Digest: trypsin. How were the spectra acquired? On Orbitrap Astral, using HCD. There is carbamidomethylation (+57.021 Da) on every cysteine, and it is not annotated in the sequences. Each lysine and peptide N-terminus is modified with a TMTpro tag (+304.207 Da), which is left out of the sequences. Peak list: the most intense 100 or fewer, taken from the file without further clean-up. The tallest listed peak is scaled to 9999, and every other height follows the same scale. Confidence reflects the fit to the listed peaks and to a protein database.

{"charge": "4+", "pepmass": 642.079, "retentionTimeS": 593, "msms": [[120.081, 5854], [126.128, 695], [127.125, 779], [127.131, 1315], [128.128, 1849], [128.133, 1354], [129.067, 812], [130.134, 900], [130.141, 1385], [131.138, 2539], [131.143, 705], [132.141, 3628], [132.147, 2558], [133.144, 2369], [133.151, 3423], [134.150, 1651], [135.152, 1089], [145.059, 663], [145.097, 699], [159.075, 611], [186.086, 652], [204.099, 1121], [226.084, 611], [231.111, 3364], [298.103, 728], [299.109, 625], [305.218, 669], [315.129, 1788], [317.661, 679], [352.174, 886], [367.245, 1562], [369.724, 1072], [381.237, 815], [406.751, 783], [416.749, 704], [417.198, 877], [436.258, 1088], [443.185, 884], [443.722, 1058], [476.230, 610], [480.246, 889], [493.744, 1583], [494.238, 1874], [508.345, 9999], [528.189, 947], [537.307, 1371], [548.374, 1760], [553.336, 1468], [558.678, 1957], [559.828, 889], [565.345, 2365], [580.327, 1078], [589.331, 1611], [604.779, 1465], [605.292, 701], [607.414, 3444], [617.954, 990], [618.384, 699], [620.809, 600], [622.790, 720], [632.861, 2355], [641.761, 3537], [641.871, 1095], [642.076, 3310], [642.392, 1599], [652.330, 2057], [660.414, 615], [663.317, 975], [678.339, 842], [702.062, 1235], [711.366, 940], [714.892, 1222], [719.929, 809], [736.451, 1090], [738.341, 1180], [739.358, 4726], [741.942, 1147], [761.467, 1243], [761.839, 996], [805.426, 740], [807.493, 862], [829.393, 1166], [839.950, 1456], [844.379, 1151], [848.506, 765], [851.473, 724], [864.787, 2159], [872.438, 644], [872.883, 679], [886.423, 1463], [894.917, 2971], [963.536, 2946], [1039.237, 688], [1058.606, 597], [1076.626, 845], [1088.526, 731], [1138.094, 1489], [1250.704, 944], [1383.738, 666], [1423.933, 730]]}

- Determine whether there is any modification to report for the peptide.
  No reportable modification.

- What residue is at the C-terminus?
  Lysine, symbol K.

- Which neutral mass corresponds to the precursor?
  Applying (m/z − 1.00728) × 4 yields 2564.287 Da.

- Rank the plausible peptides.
  MTDSFTEQADQVTAEVGK
Estimated probability: 99%
Other candidates: none found

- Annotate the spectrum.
  120.081,immonium F
126.128,reporter
127.125,reporter
127.131,reporter
128.128,reporter
128.133,reporter
130.134,reporter
130.141,reporter
131.138,reporter
131.143,reporter
132.141,reporter
132.147,reporter
133.144,reporter
133.151,reporter
134.150,reporter
135.152,reporter
305.218,tag ion
315.129,internal QAD
436.258,b1
508.345,y2
537.307,b2
559.828,y8-NH3^2
607.414,y3
652.330,b3
711.366,a4
736.451,y4
739.358,b4
807.493,y5
886.423,b5
1250.704,y9

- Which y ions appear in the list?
  y2, y3, y4, y5 and y9.

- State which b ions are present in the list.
  b1, b2, b3, b4 and b5.

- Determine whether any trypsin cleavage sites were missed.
  Missed sites: 0.